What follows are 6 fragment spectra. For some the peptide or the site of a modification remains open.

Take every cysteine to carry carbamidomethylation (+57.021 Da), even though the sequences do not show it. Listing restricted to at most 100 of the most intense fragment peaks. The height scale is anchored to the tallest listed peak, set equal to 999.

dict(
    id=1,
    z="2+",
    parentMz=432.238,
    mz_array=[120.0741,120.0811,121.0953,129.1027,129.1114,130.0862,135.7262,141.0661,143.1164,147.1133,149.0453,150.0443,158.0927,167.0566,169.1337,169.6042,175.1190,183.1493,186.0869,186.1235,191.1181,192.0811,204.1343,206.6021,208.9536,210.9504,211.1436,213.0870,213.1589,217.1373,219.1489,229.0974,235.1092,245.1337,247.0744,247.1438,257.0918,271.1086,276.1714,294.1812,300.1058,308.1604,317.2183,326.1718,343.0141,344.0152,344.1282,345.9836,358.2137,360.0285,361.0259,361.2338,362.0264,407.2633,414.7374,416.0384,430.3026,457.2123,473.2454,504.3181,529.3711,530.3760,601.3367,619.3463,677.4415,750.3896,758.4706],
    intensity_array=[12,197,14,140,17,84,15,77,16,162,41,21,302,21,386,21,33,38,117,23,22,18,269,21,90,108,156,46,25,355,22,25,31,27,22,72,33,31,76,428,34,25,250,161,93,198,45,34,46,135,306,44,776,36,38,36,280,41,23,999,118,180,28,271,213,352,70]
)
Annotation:
- y1 +K, 147.1133
- y2 +F, 294.1812
- y3 +L, 407.2633
- y4 +P, 504.3181
- y5 +D, 619.3463
- y6 +M, 750.3896
- b2 +IM, 245.1337
- b4 +DP, 457.2123
- y1-H2O, 129.1027
- y1-NH3, 130.0862
- y2-H2O, 276.1714
- y5-H2O, 601.3367
- a2, 217.1373
- internal-DPL, 326.1718
- internal-MDP, 344.1282
- internal-PLF, 358.2137
- immonium F, 120.0811
Putative IDs:
* IMDPLFK (95%)
Monoisotopic mass: 862.4623 Da | Share of listed intensity explained: 41% | Bonds covered: 6 of 6

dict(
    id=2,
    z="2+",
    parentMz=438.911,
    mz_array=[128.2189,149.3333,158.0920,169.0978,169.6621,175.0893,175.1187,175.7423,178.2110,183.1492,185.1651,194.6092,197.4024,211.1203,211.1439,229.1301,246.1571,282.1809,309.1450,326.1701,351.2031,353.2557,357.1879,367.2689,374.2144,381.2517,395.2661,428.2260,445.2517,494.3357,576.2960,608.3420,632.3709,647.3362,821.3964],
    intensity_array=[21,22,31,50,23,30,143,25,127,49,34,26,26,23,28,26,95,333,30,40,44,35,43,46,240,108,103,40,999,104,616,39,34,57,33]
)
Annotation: none
Putative IDs: unidentified

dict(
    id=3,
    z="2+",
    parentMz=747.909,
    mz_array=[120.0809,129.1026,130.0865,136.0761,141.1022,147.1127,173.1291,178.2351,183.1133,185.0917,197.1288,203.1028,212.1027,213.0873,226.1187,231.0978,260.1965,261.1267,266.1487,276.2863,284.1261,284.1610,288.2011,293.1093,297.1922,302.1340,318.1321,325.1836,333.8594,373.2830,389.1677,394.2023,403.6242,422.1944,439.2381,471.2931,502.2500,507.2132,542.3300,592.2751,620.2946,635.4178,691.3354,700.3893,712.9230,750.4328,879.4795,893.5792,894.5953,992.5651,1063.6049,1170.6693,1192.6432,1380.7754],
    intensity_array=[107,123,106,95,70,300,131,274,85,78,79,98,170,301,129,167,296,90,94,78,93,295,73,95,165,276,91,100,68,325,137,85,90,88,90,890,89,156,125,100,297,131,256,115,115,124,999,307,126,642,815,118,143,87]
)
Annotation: none
Putative IDs: no peptide assigned

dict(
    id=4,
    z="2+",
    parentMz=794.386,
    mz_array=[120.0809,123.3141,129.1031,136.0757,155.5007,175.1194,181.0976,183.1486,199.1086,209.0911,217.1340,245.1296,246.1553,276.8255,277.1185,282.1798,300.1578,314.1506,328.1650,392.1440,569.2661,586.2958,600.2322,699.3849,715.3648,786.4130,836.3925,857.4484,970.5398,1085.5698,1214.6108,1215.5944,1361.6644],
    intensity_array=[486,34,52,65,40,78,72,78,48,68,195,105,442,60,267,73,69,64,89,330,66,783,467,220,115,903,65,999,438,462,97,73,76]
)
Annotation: none
Putative IDs: unassigned

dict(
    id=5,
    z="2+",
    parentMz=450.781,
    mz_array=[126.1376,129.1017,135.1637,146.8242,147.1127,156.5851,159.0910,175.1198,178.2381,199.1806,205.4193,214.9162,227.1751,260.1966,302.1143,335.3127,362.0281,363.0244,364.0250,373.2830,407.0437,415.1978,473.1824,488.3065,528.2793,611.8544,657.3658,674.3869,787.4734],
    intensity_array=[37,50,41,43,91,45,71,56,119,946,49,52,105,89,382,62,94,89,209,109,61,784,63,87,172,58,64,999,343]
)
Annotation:
- y1 +K, 147.1127
- y2 +I, 260.1966
- y3 +L, 373.2830
- y4 +D, 488.3065
- y5 +W, 674.3869
- y6 +I, 787.4734
- b2 +II, 227.1751
- b4 +WD, 528.2793
- y1-H2O, 129.1017
- y5-NH3, 657.3658
- a2, 199.1806
- internal-WD, 302.1143
- internal-IWD, 415.1978
- immonium W, 159.0910
Putative IDs:
* IIWDLIK (95%)
Monoisotopic mass: 899.5480 Da | Share of listed intensity explained: 80% | Bonds covered: 6 of 6

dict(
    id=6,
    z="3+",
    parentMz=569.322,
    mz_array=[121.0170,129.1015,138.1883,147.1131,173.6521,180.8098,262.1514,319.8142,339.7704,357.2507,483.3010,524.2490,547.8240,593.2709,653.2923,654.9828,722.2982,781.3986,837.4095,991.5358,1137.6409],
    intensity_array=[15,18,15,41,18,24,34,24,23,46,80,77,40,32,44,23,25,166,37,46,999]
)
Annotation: none
Putative IDs: none found

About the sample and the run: The study's record names Spodoptera frugiperda and Trichoplusia ni. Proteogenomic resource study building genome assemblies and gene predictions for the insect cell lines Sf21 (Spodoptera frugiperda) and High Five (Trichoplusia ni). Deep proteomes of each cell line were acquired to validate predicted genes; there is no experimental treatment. Digestion enzyme: trypsin. Fragment m/z values are singly charged equivalents where a charge could be assigned, and as recorded otherwise.